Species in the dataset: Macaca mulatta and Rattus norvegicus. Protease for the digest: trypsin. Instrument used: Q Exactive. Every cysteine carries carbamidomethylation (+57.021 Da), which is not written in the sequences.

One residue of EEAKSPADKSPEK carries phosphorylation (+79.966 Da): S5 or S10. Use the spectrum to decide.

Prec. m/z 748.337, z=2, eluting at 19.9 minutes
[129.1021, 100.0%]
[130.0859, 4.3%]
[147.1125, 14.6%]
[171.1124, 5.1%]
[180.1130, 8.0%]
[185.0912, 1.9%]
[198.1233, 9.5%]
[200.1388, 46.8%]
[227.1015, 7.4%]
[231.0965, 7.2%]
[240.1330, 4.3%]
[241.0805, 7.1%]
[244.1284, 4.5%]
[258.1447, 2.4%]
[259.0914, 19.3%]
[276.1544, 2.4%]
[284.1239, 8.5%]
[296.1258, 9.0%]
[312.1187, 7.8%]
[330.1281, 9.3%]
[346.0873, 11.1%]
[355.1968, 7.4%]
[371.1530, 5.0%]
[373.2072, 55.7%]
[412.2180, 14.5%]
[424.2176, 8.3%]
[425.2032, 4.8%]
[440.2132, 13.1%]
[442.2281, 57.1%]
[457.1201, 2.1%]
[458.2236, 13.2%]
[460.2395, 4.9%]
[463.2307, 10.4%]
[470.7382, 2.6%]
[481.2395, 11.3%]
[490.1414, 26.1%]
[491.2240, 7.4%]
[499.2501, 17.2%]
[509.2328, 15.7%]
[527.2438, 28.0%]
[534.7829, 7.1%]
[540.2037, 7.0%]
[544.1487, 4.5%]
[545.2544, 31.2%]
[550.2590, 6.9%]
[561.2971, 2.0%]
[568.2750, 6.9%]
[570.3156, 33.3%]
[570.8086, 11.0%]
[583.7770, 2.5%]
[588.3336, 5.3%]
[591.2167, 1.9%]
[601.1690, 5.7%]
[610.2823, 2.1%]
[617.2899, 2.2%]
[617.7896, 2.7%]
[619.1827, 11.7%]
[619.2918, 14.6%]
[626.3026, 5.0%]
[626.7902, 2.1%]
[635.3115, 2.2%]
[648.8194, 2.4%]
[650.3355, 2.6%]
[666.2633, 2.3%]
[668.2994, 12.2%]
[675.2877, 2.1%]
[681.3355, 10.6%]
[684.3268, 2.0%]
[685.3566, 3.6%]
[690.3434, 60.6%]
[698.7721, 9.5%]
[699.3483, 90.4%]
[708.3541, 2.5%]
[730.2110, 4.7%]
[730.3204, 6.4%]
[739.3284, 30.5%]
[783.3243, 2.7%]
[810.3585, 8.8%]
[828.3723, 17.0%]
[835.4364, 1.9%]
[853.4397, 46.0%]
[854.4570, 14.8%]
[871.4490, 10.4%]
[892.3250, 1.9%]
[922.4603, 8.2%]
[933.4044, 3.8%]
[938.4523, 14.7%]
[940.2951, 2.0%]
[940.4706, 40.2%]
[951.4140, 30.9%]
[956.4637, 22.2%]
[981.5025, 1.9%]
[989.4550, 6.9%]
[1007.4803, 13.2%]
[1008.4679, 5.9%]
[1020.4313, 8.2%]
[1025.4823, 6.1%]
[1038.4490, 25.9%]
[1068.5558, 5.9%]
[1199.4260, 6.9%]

b5 at 545.2544, y8 at 951.4140 and b9 at 956.4637 can be matched with the modification on S10, but not with it on S5. Site: S10. Peptide: EEAKSPADKS(ph)PEK.

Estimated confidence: 0.99
Peak assignments:
y1-H2O: 129.1021
y1-NH3: 130.0859
y1: 147.1125
SP internal: 185.0912
AK internal: 200.1388
PE internal: 227.1015
a2: 231.0965
b2-H2O: 241.0805
DK internal: 244.1284
y2-H2O: 258.1447
b2: 259.0914
y2: 276.1544
PAD internal: 284.1239
b3-H2O: 312.1187
b3: 330.1281
y3-H2O: 355.1968
SPAD internal: 371.1530
y3: 373.2072
PADK internal: 412.2180
b4-H2O: 440.2132
y4-H3PO4: 442.2281
b4: 458.2236
y9-H3PO4^2: 470.7382
b5-H2O: 527.2438
y10-H3PO4^2: 534.7829
y4: 540.2037
b5: 545.2544
y10^2: 583.7770
y11-H2O^2: 610.2823
y11^2: 619.2918
y5: 668.2994
b12^2: 675.2877
precursor-H3PO4^2: 699.3483
precursor-H2O^2: 739.3284
y6: 783.3243
b8-H2O: 810.3585
b8: 828.3723
y8-H3PO4: 853.4397
y8-H2O: 933.4044
b9-H2O: 938.4523
y9-H3PO4: 940.4706
y8: 951.4140
b9: 956.4637
y9-H2O: 1020.4313
b10-H3PO4: 1025.4823
y9: 1038.4490
y10-H3PO4: 1068.5558